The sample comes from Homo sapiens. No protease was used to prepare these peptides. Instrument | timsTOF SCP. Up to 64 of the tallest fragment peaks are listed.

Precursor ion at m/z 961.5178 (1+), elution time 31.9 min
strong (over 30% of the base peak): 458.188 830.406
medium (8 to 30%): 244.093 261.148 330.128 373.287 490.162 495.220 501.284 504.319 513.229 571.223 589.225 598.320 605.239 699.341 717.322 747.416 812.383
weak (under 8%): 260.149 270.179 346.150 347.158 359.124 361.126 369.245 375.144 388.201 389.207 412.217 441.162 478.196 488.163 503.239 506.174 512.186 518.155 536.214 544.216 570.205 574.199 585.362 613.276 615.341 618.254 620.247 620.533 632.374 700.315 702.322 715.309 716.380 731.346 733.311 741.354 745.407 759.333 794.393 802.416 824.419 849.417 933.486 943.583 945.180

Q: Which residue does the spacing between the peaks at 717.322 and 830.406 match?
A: Difference 113.084, in line with leucine or isoleucine (L/I) (residue mass 113.084).

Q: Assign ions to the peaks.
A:
  244.09 DQ internal
  330.13 b3
  359.12 DDQ internal
  373.29 y3
  388.20 QMK internal
  441.16 b4-17
  458.19 b4
  490.16 DDQM internal
  501.28 QMKL internal
  504.32 y4
  571.22 b5-18
  589.23 b5
  615.34 y5-17
  632.37 y5
  717.32 b6
  747.42 y6
  802.42 a7
  812.38 b7-18
  830.41 b7

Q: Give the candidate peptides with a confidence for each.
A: VDDQMKLL
Estimated probability: 0.99

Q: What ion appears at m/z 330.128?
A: The peak at m/z 330.128 is assigned to b3, which represents the first 3 residues (VDD), charge 1+.

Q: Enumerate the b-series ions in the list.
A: b3, b4, b5, b6 and b7.